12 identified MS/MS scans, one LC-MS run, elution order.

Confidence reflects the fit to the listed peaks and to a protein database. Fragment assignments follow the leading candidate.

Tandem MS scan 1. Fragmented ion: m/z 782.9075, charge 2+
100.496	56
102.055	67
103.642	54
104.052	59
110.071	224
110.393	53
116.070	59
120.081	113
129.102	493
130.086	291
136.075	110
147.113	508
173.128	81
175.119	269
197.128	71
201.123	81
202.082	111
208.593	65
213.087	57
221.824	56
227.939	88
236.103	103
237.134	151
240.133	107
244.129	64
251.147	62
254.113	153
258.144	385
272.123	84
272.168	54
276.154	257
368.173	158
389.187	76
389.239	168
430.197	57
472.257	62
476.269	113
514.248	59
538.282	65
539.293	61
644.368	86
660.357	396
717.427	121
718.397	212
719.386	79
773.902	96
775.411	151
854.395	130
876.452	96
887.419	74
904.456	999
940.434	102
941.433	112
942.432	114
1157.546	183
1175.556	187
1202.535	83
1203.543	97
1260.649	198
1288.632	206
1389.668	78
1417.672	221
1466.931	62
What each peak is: y1 +K = 147.11; y2 +E = 276.15; y3 +I = 389.24; y4 +S = 476.27; y6 +PS = 660.36; b6 = 644.37; b7 +M = 775.41; b8 +E = 904.46; b11 +PSS = 1175.56; b12 +I = 1288.63; b13 +E = 1417.67; y1-H2O = 129.10; y1-NH3 = 130.09; y2-H2O = 258.14; y13-H2O = 1389.67; b8-NH3 = 887.42; b11-H2O = 1157.55; a8 = 876.45; precursor-NH3++ = 773.90; internal VT-CO = 173.13; internal VT = 201.12; internal PSS-H2O = 254.11; internal PSS = 272.12; internal PSSIE = 514.25; imm. E = 102.06; imm. M = 104.05
Best candidate: RVTSSLMEPSSIEK via the M+1 peak (0.99)
Explained intensity: 60%
Measured neutral mass: 1563.800 Da (M+1 peak)
Residues whose order the peaks leave open: R1-L6, P9-S10

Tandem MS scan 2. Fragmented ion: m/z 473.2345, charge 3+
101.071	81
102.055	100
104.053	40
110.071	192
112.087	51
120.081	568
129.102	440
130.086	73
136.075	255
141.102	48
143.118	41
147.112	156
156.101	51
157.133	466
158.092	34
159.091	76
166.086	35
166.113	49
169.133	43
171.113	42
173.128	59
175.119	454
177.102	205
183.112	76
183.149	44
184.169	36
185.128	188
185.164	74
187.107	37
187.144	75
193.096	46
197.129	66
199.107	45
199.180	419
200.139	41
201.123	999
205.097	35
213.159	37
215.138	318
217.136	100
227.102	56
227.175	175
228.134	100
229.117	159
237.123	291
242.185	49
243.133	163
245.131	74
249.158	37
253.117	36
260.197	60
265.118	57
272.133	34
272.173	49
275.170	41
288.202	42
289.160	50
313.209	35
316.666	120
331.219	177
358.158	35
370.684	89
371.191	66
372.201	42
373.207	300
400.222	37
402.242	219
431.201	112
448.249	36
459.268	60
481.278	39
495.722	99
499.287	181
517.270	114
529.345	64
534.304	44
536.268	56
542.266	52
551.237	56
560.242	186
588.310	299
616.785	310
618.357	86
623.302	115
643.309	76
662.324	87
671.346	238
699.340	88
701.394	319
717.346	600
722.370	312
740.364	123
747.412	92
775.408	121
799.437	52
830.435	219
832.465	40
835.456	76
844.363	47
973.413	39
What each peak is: y1 +R = 175.12; y2 +R = 331.22; y2++ = 166.11; y4++ +WD = 316.67; y7++ +GGD = 431.20; y8++ +E = 495.72; y9++ +E = 560.24; y10++ +I = 616.79; b2 +AL = 185.13; y1-NH3 = 158.09; y2-H2O = 313.21; y7-NH3 = 844.36; y8-NH3 = 973.41; y9-H2O++ = 551.24; a2 = 157.13; imm. E = 102.06; imm. R-NH3 = 112.09; imm. W = 159.09
Best candidate: ALIEEGGDWDRR via the M+1 peak (0.99)
Explained intensity: 20%
Measured neutral mass: 1416.682 Da (M+1 peak)
Residues whose order the peaks leave open: A1-L2, G6-D8, W9-D10

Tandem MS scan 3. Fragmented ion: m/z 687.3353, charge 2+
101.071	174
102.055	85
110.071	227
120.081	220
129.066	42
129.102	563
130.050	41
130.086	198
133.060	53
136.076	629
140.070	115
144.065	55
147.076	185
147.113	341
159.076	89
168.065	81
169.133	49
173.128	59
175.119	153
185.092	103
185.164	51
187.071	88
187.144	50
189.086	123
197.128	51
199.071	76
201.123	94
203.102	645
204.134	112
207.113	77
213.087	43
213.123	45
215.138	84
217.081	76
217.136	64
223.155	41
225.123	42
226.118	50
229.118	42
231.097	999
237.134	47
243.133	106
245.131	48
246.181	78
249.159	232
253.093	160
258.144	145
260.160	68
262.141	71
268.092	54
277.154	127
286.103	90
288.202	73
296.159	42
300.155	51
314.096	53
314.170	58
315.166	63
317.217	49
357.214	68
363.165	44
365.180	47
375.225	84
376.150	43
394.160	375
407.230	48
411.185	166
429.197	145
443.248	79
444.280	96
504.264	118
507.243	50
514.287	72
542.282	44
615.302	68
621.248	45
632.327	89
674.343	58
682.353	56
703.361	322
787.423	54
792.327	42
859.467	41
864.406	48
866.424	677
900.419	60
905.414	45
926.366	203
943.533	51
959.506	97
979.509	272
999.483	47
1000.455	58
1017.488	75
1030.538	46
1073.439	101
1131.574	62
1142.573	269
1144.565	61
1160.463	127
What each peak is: y1 +K = 147.11; y2 +V = 246.18; y3 +E = 375.23; y4 +E = 504.26; y5 +Q = 632.33; y6 +A = 703.36; y7 +Y = 866.42; y8 +L = 979.51; y9 +Y = 1142.57; b2 +TE = 231.10; b3 +Y = 394.16; b4 +L = 507.24; y1-H2O = 129.10; y1-NH3 = 130.09; y3-H2O = 357.21; y5-NH3 = 615.30; b2-H2O = 213.09; b3-H2O = 376.15; a2 = 203.10; internal EV-CO = 201.12; internal EV = 229.12; internal YL-CO = 249.16; internal YL = 277.15; internal YAQ = 363.17; imm. Q = 101.07; imm. E = 102.06; imm. Y = 136.08
Best candidate: TEYLYAQEEVK via the M+1 peak (0.99)
Explained intensity: 54%
Measured neutral mass: 1372.656 Da (M+1 peak)
Residues whose order the peaks leave open: T1-E2

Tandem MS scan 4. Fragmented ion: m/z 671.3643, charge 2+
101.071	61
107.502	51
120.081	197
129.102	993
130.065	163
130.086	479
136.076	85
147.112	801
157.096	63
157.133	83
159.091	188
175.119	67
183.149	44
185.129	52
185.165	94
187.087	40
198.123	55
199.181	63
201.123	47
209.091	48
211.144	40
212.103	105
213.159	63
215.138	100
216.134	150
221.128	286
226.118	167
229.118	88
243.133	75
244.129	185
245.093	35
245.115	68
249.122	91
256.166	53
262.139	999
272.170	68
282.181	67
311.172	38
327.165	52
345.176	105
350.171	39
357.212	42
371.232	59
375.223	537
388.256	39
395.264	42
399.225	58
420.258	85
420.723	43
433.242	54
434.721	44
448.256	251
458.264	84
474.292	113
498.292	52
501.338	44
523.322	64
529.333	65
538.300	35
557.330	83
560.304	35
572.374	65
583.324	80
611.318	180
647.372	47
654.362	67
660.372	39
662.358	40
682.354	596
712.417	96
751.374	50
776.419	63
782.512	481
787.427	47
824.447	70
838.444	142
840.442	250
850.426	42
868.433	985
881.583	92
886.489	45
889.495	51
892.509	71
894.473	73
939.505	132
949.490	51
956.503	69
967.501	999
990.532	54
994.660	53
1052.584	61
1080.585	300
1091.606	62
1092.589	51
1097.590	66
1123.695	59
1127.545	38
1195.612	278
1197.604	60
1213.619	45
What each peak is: y1 +K = 147.11; y2 +D = 262.14; y5 +LAN = 560.30; y7 +NI = 787.43; y8 +V = 886.49; y10 +PN = 1097.59; b2 +IE = 243.13; y1-H2O = 129.10; y1-NH3 = 130.09; y2-H2O = 244.13; y2-NH3 = 245.12; a2 = 215.14; internal PNV = 311.17; internal PNVNI = 538.30
Best candidate: IEPNVNILANDK via the M+2 peak (0.98)
Explained intensity: 27%
Measured neutral mass: 1340.714 Da (M+2 peak)
Residues whose order the peaks leave open: I1-E2, P3-N4, N6-I7, L8-N10

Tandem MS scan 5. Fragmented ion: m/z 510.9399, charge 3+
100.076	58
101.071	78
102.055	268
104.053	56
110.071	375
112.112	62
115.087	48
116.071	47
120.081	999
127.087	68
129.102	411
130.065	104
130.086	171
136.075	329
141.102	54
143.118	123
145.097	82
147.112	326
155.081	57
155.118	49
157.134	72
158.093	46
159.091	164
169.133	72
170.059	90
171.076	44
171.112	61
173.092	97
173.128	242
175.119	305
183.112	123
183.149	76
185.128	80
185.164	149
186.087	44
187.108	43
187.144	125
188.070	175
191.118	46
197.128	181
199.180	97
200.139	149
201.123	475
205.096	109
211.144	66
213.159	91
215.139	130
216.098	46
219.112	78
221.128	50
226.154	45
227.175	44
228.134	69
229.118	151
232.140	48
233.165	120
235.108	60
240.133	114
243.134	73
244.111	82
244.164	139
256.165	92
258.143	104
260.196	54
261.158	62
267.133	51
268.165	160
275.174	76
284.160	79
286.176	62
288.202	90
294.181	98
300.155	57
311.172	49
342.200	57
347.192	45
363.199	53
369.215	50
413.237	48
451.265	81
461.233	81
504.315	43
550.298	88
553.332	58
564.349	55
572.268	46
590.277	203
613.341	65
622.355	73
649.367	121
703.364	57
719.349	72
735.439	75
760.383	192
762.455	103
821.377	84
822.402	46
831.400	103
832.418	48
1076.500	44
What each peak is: y1 +K = 147.11; y3 +AE = 347.19; y4 +N = 461.23; y5 +E = 590.28; y6 +I = 703.36; y7 +G = 760.38; b2 +AT = 173.09; b3 +L = 286.18; y1-H2O = 129.10; y1-NH3 = 130.09; y2-H2O = 258.14; y5-H2O = 572.27; b2-H2O = 155.08; b3-H2O = 268.17; b6-H2O = 553.33; a2 = 145.10; imm. E = 102.06
Best candidate: ATLATLEAGIENAEK (0.99)
Explained intensity: 21%
Measured neutral mass: 1529.798 Da
Residues whose order the peaks leave open: A1-T2, A4-A8, A13-E14

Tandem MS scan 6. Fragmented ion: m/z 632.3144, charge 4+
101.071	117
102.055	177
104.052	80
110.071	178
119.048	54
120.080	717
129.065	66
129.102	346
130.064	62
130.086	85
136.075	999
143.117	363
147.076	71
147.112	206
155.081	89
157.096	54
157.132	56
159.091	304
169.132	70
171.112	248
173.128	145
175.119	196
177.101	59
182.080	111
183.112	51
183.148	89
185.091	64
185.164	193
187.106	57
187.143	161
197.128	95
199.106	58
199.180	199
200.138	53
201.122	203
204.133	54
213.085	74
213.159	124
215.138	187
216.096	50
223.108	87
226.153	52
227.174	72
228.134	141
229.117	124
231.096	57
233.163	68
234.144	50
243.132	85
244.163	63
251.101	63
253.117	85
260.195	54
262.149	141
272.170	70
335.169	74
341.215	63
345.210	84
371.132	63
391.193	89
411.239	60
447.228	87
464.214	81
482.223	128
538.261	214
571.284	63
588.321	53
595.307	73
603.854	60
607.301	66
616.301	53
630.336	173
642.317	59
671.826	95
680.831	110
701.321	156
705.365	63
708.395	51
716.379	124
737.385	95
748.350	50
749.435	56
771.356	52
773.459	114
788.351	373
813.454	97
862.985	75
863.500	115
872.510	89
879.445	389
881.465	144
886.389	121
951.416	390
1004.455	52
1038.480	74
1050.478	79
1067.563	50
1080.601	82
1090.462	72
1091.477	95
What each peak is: y1 +R = 175.12; y2 +S = 262.15; y3 +E = 391.19; y4 +F = 538.26; y5 +Y = 701.32; y6 +S = 788.35; y7 +Y = 951.42; y8 +V = 1050.48; b2 +VT = 201.12; b5 +HHL = 588.32; b6 +Q = 716.38; b7 +Y = 879.45; b12++ = 680.83; b13++ +L = 737.39; b2-H2O = 183.11; b4-H2O++ = 229.12; b11-H2O++ = 607.30; b12-H2O++ = 671.83; a2 = 173.13; internal PPGTE = 482.22; internal PPGTEL = 595.31; imm. Q = 101.07; imm. E = 102.06; imm. H = 110.07; imm. F = 120.08; imm. Y = 136.08
Best candidate: VTHHLQYPPGTELVYSYFESR via the M+3 peak (0.99)
Explained intensity: 44%
Measured neutral mass: 2525.228 Da (M+3 peak)
Residues whose order the peaks leave open: V1-T2, H3-L5, P8-E12

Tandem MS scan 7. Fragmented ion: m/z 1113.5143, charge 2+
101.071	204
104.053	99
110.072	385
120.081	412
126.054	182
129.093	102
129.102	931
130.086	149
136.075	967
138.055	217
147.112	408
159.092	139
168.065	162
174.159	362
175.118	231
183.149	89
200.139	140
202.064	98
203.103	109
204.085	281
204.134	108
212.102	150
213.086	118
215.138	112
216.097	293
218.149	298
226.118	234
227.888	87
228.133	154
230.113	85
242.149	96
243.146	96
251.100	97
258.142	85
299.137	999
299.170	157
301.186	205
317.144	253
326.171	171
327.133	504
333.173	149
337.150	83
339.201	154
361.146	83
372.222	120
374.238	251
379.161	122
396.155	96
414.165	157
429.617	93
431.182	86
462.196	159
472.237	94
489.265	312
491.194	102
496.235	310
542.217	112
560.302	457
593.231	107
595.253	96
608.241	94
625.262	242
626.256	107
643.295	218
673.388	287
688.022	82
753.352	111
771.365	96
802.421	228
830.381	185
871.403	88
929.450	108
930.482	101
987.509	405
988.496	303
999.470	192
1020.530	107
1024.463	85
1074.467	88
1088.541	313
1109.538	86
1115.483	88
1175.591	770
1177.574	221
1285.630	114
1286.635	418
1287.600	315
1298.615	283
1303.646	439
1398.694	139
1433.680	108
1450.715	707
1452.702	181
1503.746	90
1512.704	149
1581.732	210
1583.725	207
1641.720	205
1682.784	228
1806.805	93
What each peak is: y1 +K = 147.11; y3 +NL = 374.24; y4 +D = 489.27; y5 +A = 560.30; y6 +L = 673.39; y7 +E = 802.42; y8 +Q = 930.48; y9 +G = 987.51; y10 +T = 1088.54; y11 +S = 1175.59; y12 +Q = 1303.65; y13 +F = 1450.72; y14 +M = 1581.73; y15 +T = 1682.78; b2 +YY = 327.13; b3 +S = 414.17; b4 +Q = 542.22; y1-H2O = 129.10; y1-NH3 = 130.09; y4-NH3 = 472.24; y12-H2O = 1285.63; y12-NH3 = 1286.64; y13-NH3 = 1433.68; b3-H2O = 396.16; b5-H2O = 625.26; a2 = 299.14; internal NL-CO = 200.14; internal QT-H2O = 212.10; internal SQ = 216.10; internal NL = 228.13; internal QT = 230.11; internal YS = 251.10; internal SQT = 317.14; internal YSQ-H2O = 361.15; internal YSQ = 379.16; imm. Q = 101.07; imm. M = 104.05; imm. F = 120.08; imm. Y = 136.08
Best candidate: YYSQTMFQSTGQELADNLK via the M+2 peak (0.99)
Explained intensity: 56%
Measured neutral mass: 2225.014 Da (M+2 peak)
Residues whose order the peaks leave open: N17-L18

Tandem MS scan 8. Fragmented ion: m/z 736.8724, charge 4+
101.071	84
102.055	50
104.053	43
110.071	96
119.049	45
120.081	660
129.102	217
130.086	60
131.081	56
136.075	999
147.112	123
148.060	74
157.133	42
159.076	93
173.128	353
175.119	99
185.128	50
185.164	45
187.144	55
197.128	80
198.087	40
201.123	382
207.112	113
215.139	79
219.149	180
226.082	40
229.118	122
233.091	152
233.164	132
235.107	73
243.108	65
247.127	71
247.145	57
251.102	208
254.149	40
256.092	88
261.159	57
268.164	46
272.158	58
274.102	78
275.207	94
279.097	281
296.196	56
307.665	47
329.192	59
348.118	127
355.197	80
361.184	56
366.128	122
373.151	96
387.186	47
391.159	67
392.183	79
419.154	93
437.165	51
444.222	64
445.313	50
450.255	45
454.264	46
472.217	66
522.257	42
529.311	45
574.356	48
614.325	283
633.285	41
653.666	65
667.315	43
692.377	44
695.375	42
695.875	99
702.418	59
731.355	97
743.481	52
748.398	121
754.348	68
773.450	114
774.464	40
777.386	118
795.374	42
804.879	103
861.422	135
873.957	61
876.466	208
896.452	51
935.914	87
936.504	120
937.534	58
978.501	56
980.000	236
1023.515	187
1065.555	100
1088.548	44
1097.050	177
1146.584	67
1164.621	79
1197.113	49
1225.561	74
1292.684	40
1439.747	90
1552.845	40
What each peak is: y1 +K = 147.11; y2 +K = 275.21; y4 +AV = 445.31; y5 +E = 574.36; y6 +Q = 702.42; y7 +A = 773.45; y8 +Y = 936.50; y9 +E = 1065.56; y10 +V = 1164.62; y11 +Q = 1292.68; y12 +F = 1439.75; y13 +L = 1552.85; y15++ +GH = 873.96; y17++ +PD = 980.00; y17+++ = 653.67; y18++ +S = 1023.52; y19++ +F = 1097.05; y20++ +V = 1146.58; y21++ +T = 1197.11; b2 +YD = 279.10; b3 +S = 366.13; b4 +A = 437.17; y1-H2O = 129.10; y1-NH3 = 130.09; b3-H2O = 348.12; b4-H2O = 419.15; b6-H2O = 633.29; a2 = 251.10; internal SA-CO = 131.08; internal AL-CO = 157.13; internal SA = 159.08; internal TV-CO = 173.13; internal AL = 185.13; internal LT-CO = 187.14; internal LT-H2O = 197.13; internal TV = 201.12; internal FS-CO = 207.11; internal LT = 215.14; internal VF-CO = 219.15; internal VE = 229.12; internal LF-CO = 233.16; internal FS = 235.11; internal VF = 247.15; internal SAL-H2O = 254.15; internal DSA-H2O = 256.09; internal LF = 261.16; internal SAL = 272.16; internal DSA = 274.10; internal DSAL = 387.19; internal VEY = 392.18; internal PDGHLF = 667.32; imm. Q = 101.07; imm. E = 102.06; imm. H = 110.07; imm. F = 120.08; imm. Y = 136.08
Best candidate: YDSALTVFSPDGHLFQVEYAQEAVKK via the M+2 peak (0.99)
Explained intensity: 69%
Measured neutral mass: 2943.460 Da (M+2 peak)
Residues whose order the peaks leave open: Y1-D2, P10-D11, G12-H13, A23-V24

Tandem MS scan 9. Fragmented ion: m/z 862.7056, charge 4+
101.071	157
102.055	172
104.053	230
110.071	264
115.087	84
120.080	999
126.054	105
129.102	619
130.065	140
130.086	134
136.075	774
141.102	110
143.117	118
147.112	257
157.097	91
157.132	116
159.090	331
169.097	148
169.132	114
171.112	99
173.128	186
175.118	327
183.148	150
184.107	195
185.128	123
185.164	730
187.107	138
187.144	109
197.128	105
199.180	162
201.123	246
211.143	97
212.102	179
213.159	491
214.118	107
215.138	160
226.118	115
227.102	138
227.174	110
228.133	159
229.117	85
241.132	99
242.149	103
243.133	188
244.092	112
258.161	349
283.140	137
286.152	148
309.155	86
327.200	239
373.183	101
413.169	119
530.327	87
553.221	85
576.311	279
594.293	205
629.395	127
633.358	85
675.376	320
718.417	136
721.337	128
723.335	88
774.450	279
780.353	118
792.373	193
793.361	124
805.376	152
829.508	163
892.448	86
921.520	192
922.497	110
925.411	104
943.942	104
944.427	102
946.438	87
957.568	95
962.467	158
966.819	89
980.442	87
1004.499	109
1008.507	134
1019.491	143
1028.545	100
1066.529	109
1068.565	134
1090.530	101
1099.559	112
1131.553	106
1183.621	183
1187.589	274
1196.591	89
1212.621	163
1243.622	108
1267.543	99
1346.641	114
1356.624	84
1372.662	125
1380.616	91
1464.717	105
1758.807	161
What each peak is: y1 +R = 175.12; y5 = 576.31; y7 +VV = 774.45; y8 +F = 921.52; y9 +F = 1068.57; y10 +D = 1183.62; y26+++ = 1008.51; b2 +LV = 213.16; b3 +N = 327.20; b7 = 675.38; a2 = 185.16; internal NPP = 309.16; imm. Q = 101.07; imm. E = 102.06; imm. F = 120.08; imm. Y = 136.08; imm. W = 159.09
Best candidate: LVNPPPGTVIDDKITKPEWYDFFVVSQSVR via the M+1 peak (0.90)
Explained intensity: 34%
Measured neutral mass: 3446.793 Da (M+1 peak)
Residues whose order the peaks leave open: L1-V2, P5-G7, T8-Y20, S26-V29

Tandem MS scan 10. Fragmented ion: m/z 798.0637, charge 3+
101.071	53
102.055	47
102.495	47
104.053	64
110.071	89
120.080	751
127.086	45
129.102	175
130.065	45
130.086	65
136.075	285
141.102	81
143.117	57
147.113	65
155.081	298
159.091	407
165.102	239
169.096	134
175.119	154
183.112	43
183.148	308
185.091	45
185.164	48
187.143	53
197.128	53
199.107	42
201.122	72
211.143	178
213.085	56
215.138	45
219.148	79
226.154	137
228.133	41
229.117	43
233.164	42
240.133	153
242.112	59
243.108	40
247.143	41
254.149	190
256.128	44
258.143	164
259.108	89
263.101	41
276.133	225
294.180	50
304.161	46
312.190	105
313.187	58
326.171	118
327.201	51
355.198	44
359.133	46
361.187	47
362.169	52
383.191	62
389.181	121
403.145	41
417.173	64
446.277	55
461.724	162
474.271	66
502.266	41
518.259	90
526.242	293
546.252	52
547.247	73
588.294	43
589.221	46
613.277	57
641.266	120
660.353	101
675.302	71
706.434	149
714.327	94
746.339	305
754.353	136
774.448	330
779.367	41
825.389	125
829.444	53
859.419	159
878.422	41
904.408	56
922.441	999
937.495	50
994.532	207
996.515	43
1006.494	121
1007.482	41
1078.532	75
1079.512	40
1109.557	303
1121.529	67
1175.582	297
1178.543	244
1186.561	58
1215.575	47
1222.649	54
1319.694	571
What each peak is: y1 +R = 175.12; y4 +GMY = 526.24; y5 +D = 641.27; y6 +I = 754.35; y7 +A = 825.39; y8 +P = 922.44; y8++ = 461.72; y10 +GV = 1078.53; y11 +P = 1175.58; y11++ = 588.29; b3 +GSL = 258.14; b4 +M = 389.18; b5 +I = 502.27; b9 = 904.41; b12 +PLT = 1215.58; b3-H2O = 240.13; a4 = 361.19; a5 = 474.27; internal PGV = 254.15; internal TPG = 256.13; internal PLT-H2O = 294.18; internal PLT = 312.19; internal DPL = 326.17; internal TPGV = 355.20; internal GDPL = 383.19; internal TEGD = 403.15; imm. E = 102.06; imm. M = 104.05; imm. Y = 136.08
Best candidate: GSLMITEGDPLTPGVPAIDGMYR via the M+2 peak (0.99)
Explained intensity: 34%
Measured neutral mass: 2391.169 Da (M+2 peak)
Residues whose order the peaks leave open: G1-L3, T6-D9, P10-T12, G14-V15, G20-Y22

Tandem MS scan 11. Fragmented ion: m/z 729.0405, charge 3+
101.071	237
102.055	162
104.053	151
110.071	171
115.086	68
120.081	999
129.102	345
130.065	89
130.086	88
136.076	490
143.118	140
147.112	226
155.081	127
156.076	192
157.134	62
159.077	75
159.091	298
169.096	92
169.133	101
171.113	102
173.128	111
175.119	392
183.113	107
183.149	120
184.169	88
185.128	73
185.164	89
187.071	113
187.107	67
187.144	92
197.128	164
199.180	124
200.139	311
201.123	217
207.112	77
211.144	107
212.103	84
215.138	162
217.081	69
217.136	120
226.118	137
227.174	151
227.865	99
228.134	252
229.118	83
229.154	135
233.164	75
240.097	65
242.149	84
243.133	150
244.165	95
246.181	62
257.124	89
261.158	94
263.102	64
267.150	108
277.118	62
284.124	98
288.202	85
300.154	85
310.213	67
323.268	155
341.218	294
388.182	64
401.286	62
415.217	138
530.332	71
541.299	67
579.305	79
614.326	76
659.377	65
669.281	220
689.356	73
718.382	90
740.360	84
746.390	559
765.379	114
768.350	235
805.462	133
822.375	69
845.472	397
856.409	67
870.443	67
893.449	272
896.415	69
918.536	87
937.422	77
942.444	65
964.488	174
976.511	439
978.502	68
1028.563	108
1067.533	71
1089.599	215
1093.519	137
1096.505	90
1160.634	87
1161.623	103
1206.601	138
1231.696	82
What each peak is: y1 +R = 175.12; y2 +I = 288.20; y3 +L = 401.29; y4 +E = 530.33; y5 +E = 659.38; y7 +VS = 845.47; y8 +M = 976.51; y9 +I = 1089.60; y10 +A = 1160.63; b6 = 669.28; b7 +V = 768.35; b8 +Q = 896.42; a1 = 102.06; a7 = 740.36; internal LVQ = 341.22; internal SDLV = 415.22; imm. Q = 101.07; imm. M = 104.05; imm. H = 110.07
Best candidate: EHSSDLVQQAIMVSEELIR via the M+1 peak (0.98)
Explained intensity: 25%
Measured neutral mass: 2184.100 Da (M+1 peak)
Residues whose order the peaks leave open: E1-L6, V13-S14

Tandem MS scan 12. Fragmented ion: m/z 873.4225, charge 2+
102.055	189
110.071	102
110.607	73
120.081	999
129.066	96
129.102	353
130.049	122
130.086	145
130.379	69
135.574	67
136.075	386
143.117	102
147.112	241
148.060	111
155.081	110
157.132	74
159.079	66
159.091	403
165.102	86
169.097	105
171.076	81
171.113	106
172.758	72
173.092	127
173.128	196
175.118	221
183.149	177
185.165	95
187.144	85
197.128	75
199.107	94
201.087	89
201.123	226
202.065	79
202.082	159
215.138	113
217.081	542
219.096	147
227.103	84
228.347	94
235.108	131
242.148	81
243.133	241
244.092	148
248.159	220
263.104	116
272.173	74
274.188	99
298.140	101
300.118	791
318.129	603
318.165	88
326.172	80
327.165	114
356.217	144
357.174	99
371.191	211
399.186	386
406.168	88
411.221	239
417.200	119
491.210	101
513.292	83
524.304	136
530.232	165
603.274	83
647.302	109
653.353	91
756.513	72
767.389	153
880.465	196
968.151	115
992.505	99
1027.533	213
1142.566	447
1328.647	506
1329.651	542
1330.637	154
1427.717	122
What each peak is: y1 +K = 147.11; y2 +T = 248.16; y3 +Y = 411.22; y4 +L = 524.30; y5 +E = 653.35; y6 +N = 767.39; y7 +L = 880.47; y8 +F = 1027.53; y9 +D = 1142.57; y10 +W = 1328.65; y11 +V = 1427.72; b2 +TD = 217.08; b3 +T = 318.13; b4 +V = 417.20; b5 +W = 603.27; y1-H2O = 129.10; y1-NH3 = 130.09; b3-H2O = 300.12; b4-H2O = 399.19; internal TV-CO = 173.13; internal TV = 201.12; internal EL-CO = 215.14; internal DF-CO = 235.11; internal EL = 243.13; internal NE = 244.09; internal DF = 263.10; internal LNE = 357.17; imm. E = 102.06; imm. F = 120.08; imm. Y = 136.08; imm. W = 159.09; y10 13C = 1329.65
Best candidate: TDTVWDFLNELYTK via the M+1 peak (0.99)
Explained intensity: 65%
Measured neutral mass: 1744.830 Da (M+1 peak)
Residues whose order the peaks leave open: T1-D2

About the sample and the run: Taxon: Halichondria panicea. Sample details: material: dissociated sponge cells. Proteolytic enzyme: trypsin. Mass spectrometer: Q Exactive Plus. Fragmentation method: HCD.